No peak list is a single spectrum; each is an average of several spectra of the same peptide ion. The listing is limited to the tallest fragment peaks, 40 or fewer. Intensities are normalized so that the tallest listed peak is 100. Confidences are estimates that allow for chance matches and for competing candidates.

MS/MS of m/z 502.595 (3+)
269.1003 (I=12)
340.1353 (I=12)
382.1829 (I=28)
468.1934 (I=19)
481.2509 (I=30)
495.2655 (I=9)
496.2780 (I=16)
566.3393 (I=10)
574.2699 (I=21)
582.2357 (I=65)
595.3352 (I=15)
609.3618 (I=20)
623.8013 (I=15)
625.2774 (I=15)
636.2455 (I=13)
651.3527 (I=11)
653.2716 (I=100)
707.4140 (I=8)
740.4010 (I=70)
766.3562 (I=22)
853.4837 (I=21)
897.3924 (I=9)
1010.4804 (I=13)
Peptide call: MHAQNAIMLHVLGA (near certain, 99%)
Mods: none | Molecular formula: C65H108N20O17S2 | Intensity explained: 92% | Order taken from the database: M1-H2, L12-A14
Fragment matches:
  269.1003 b2
  340.1353 b3
  382.1829 int(MLH)
  468.1934 b4
  481.2509 int(MLHV)
  495.2655 int(IMLH)
  496.2780 y5
  574.2699 b10++
  582.2357 b5
  609.3618 y6
  623.8013 b11++
  625.2774 a6
  636.2455 b6-NH3
  653.2716 b6
  740.4010 y7
  766.3562 b7
  853.4837 y8
  897.3924 b8
  1010.4804 b9

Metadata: Taxon: Zea mays. The experiment used CID for fragmentation.